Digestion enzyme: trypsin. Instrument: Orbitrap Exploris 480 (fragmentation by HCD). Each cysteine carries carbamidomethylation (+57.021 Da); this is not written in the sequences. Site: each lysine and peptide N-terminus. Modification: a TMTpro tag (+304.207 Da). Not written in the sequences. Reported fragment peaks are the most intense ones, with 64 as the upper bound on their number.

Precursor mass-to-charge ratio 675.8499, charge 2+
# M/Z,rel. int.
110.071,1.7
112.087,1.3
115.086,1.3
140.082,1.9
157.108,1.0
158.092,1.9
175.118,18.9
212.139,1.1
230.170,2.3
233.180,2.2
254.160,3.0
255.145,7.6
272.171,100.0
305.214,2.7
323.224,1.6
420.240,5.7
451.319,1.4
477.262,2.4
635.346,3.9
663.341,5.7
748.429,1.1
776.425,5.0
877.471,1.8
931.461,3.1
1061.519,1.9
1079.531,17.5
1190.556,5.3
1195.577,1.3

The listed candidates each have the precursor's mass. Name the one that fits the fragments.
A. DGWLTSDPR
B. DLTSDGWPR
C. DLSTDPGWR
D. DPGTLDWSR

Which one? A, DGWLTSDPR. Matched b and y ion counts: 9 for A, 5 for B, 3 for C and 3 for D.

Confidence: high, 99%
Fragment assignments:
175.12 → y1
272.17 → y2
931.46 → y8
420.24 → b1
477.26 → b2
663.34 → b3
776.43 → b4
877.47 → b5
1079.53 → b7
157.11 → y1-H2O
158.09 → y1-NH3
254.16 → y2-H2O
255.15 → y2-NH3
1061.52 → b7-H2O
635.35 → a3
748.43 → a4
112.09 → Imm-R-NH3
305.21 → tag ion